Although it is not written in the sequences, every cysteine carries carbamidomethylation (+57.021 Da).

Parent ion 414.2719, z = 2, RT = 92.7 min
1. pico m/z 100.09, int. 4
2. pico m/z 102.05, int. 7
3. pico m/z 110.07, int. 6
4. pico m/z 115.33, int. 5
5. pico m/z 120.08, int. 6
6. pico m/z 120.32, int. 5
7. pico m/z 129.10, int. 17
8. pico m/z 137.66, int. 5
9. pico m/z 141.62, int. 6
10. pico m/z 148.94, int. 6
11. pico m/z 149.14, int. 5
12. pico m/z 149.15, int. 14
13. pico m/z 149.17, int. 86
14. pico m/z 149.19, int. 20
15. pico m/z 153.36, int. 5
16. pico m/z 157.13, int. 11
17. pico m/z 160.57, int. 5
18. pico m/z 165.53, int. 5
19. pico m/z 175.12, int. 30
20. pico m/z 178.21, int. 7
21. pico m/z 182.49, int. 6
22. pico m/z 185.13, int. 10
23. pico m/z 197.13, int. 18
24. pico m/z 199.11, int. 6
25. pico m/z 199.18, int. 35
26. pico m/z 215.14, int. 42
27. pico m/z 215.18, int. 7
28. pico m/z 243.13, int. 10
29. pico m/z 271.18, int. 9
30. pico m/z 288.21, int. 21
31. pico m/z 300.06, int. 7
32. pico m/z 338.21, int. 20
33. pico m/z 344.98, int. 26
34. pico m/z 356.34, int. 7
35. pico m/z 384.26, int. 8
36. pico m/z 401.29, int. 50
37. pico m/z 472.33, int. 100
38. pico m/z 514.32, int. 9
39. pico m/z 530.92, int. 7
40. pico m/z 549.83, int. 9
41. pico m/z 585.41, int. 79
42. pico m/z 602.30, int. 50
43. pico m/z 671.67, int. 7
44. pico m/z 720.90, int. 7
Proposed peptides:
1. ELLALIR [confident]
Modifications: none; Calculated mass: 826.5276 Da; Precursor error: +1.9 ppm; Intensity explained: 49%; Bond coverage: 5 of 6; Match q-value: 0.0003
Ions assigned: 472.33 y(4), 585.41 y(5), 401.29 y(3), 215.14 a(2), 175.12 y(1), 288.21 y(2), 338.21 b(3)-H2O, 157.13 internal-LA-CO, 243.13 b(2), 185.13 internal-LA, 271.18 y(2)-NH3, 384.26 y(3)-NH3, 102.05 a(1)

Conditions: organism=Macaca mulatta. Cleavage enzyme: trypsin. The fragmentation method was HCD, and the measurements were made on Orbitrap Fusion Lumos.